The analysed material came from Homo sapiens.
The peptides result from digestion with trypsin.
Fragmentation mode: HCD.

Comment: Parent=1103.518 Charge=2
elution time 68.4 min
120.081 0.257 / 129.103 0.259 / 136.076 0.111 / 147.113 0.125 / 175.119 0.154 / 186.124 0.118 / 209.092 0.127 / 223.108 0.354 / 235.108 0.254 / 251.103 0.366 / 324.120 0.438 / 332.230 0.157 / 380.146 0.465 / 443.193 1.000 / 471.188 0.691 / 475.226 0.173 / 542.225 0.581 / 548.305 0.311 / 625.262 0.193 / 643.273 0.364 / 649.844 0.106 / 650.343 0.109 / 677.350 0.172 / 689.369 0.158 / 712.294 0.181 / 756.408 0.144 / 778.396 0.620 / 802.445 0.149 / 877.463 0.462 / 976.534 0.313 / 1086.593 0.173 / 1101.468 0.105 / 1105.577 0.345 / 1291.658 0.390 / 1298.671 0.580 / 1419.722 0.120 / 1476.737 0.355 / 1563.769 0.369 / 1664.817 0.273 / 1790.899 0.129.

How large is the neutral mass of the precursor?
2205.021 Da [(m/z − 1.00728) × 2].

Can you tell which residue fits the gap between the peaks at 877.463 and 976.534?
Observed 99.071, residue mass 99.068, matched to valine (V).

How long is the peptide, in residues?
A total of 20 residues.

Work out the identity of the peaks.
147.113 y(1); 332.230 y(3); 548.305 y(5); 677.350 y(6); 778.396 y(7); 877.463 y(8); 976.534 y(9); 1105.577 y(10); 1291.658 y(11); 1419.722 y(12); 1476.737 y(13); 1563.769 y(14); 1664.817 y(15); 209.092 b(2); 324.120 b(3); 471.188 b(4); 542.225 b(5); 643.273 b(6); 1101.468 b(10); 129.103 y(1)-18; 625.262 b(6)-18; 712.294 b(7)-18; 443.193 a(4); 186.124 internal GK; 120.081 imm(F)

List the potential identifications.
(-17.03)-QPDFATSGQWEVVTESEGKK
Reliability: 99%

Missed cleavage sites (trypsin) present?
1 missed: after K19.